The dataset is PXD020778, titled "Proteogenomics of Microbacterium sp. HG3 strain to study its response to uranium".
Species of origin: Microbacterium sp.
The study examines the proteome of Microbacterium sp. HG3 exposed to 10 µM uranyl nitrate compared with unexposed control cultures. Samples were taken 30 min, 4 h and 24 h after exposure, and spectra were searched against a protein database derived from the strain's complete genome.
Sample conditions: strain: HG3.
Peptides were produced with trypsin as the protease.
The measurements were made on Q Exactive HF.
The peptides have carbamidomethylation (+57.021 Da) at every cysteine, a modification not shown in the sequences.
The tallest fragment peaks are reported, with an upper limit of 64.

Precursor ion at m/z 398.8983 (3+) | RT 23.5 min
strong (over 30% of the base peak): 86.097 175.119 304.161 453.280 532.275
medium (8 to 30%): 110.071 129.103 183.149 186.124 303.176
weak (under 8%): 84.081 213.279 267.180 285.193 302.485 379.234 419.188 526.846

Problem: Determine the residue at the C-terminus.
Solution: Arginine, R.

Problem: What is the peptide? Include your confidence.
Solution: GKVPAPIIDQ[Deamidated]R
Match confidence: 98%

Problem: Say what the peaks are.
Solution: Imm-K-NH3 at 84.081, Imm-L/I at 86.097, y1 at 175.119, b2 at 186.124, b3-H2O at 267.180, b3 at 285.193, y2 at 304.161, int(PAPI) at 379.234, y3 at 419.188, b5 at 453.280, y4 at 532.275